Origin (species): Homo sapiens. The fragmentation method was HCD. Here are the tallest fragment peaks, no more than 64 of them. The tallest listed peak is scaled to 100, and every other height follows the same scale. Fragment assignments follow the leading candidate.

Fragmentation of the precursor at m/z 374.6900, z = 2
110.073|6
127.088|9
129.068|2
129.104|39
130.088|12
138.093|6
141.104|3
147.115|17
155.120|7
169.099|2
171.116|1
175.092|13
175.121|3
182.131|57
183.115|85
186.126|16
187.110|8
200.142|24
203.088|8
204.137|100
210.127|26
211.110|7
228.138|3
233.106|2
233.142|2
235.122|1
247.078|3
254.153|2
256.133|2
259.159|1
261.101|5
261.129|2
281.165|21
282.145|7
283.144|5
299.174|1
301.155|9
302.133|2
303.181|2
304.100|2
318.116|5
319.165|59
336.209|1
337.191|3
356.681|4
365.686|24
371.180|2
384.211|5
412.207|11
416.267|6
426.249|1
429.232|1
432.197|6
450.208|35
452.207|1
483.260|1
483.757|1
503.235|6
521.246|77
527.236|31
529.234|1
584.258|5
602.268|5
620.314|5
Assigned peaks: 147.115 is y1; 204.137 is y2; 319.165 is y3; 450.208 is y4; 521.246 is y5; 261.129 is y5++; 620.314 is y6; 228.138 is b2; 299.174 is b3; 602.268 is b6; 129.104 is y1-H2O; 130.088 is y1-NH3; 186.126 is y2-H2O; 187.110 is y2-NH3; 301.155 is y3-H2O; 432.197 is y4-H2O; 210.127 is b2-H2O; 211.110 is b2-NH3; 281.165 is b3-H2O; 412.207 is b4-H2O; 527.236 is b5-H2O; 584.258 is b6-H2O; 200.142 is a2; 365.686 is p-H2O++; 171.116 is internal VA; 175.092 is internal AM-CO; 203.088 is internal AM; 247.078 is internal MN(+0.98); 304.100 is internal MN(+0.98)G; 318.116 is internal AMN(+0.98)
Best hit: QVAMN(+0.98)GK
Probability correct: 0.99
Alternatives: none
Theoretical neutral mass: 747.3585 Da | Error: +9.2 ppm | Matched intensity: 70% | Bond coverage: 6 of 6 | Protein match: Aspartyl aminopeptidase (DNPEP, Q9ULA0) | Residues: 12-18 | Taxon: Homo sapiens | Observed mass: 747.365 Da